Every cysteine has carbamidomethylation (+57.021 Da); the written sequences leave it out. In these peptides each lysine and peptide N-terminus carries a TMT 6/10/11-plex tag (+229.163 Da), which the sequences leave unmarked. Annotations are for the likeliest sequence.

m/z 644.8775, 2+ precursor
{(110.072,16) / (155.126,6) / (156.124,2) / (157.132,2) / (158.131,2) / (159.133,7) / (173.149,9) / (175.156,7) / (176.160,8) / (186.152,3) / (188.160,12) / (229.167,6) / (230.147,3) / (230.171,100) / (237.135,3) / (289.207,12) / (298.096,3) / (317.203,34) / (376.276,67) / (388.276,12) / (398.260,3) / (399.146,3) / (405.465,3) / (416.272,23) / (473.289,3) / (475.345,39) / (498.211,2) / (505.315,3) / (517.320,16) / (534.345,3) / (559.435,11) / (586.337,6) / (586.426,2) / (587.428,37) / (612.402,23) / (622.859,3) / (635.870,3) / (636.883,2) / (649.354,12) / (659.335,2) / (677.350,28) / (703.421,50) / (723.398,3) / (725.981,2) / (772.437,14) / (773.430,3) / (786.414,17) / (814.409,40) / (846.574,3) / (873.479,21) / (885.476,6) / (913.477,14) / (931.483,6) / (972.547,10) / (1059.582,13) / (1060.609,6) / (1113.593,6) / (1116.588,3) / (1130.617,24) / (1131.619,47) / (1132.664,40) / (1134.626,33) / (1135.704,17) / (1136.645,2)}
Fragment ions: imm(H) = 110.07 | tag ion = 230.17 | internal HV = 237.14 | a1 = 289.21 | internal CH = 298.10 | b1 = 317.20 | y1 = 376.28 | a2 = 388.28 | b2-18 = 398.26 | internal TCH = 399.15 | b2 = 416.27 | y2 = 475.35 | internal VTCH = 498.21 | b3 = 517.32 | y3 = 612.40 | precursor-18(2+) = 635.87 | a4 = 649.35 | b4-18 = 659.34 | b4 = 677.35 | y4 = 772.44 | a5 = 786.41 | b5 = 814.41 | y5 = 873.48 | b6 = 913.48 | y6 = 972.55
Best candidate: SVTCHVK (near certain)
Mods: only the fixed ones
Formula: C50[13C]8H99N13[15N]2O15S
Error: +2.3 ppm
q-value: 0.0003
Observed mass: 1287.740 Da
Order not shown by the fragments: none

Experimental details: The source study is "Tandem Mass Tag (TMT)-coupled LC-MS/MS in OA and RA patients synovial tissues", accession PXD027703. The sample was obtained from Homo sapiens. Conditions of this sample: run type: fraction series; material: synovial tissue; mixed groups: rheumatoid arthritis pools and osteoarthritis pools; extract: high pH reversed-phase peptide fraction. The digestion used trypsin. Instrument: Q Exactive (fragmentation by HCD).